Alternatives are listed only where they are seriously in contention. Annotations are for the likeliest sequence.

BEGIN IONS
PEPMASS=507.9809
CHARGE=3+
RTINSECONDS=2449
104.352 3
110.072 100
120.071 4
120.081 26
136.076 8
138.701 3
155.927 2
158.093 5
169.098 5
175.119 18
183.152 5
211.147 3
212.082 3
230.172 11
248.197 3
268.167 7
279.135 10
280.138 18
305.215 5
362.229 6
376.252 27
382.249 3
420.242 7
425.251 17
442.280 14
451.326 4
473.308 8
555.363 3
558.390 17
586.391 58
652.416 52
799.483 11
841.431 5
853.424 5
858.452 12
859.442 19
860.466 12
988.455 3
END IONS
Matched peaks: 175.119 -> y1+ +R, 442.280 -> y4+ +PAV, 555.363 -> y5+ +I, 652.416 -> y6+ +P, 799.483 -> y7+ +F, 376.252 -> b1+ +(tmtpro)-A, 473.308 -> b2+ +P, 586.391 -> b3+ +L, 362.229 -> b4++ +H, 158.093 -> y1-NH3+, 425.251 -> y4-NH3+, 558.390 -> a3+, 169.098 -> int(PA), 183.152 -> int(PL-CO), 211.147 -> int(PL), 268.167 -> int(PAV), 110.072 -> imm H, 120.081 -> imm F, 305.215 -> whole tag
Proposed peptides: {"(tmtpro)-APLHFPIPAVR": "very high"}
Formula: C67[13C]7H117N17[15N]2O15 | Matched intensity: 74% | Backbone bonds with an ion: 8 of 10 | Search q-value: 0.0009 | Protein: Autophagy-related protein 2 homolog B (Atg2b, Q80XK6) | Protein positions: 1536-1546 | Organism: Mus musculus | Measured neutral mass: 1520.921 Da

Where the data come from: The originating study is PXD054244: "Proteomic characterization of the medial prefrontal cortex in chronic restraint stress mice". The analysed material came from Mus musculus. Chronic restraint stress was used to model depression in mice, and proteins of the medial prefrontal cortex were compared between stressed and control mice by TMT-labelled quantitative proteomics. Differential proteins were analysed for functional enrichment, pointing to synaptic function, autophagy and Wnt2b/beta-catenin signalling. Sample details: material: medial prefrontal cortex. Proteolysis: trypsin. The peptides were measured on Orbitrap Fusion Lumos.